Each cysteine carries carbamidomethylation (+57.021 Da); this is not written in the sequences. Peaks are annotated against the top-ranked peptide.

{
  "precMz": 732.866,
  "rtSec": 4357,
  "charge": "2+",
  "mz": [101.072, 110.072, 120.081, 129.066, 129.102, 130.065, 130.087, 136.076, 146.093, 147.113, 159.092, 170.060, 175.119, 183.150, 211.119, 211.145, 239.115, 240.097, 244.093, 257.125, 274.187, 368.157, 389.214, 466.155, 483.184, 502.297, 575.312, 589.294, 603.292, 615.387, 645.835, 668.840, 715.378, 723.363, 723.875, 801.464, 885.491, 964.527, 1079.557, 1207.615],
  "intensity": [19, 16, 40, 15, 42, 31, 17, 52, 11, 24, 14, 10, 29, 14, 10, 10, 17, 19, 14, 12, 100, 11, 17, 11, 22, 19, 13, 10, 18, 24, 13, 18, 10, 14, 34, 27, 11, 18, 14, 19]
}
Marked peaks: 175.119 y(1) | 274.187 y(2) | 389.214 y(3) | 502.297 y(4) | 615.387 y(5) | 801.464 y(6) | 964.527 y(7) | 1079.557 y(8) | 1207.615 y(9) | 257.125 b(2) | 239.115 b(2)-18 | 240.097 b(2)-17 | 368.157 b(3)-17 | 483.184 b(4)-17 | 101.072 a(1) | 723.363 precursor-18(2+) | 244.093 int QD | 136.076 imm(Y) | 159.092 imm(W)
Candidates:
* QQQDYWLIDVR picked at isotope +1	90%
Modifications: none; Calculated monoisotopic mass: 1462.7205 Da; Matched intensity: 55%; Bond coverage: 9 of 10; From protein: Aminopeptidase N (ANPEP, P15144); Protein's organism: Homo sapiens; Measured neutral mass: 1463.717 Da (M+1 peak); Residues the ladder does not order: none

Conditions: Source species: Homo sapiens. Protein cleavage by trypsin. Which fragmentation method? HCD.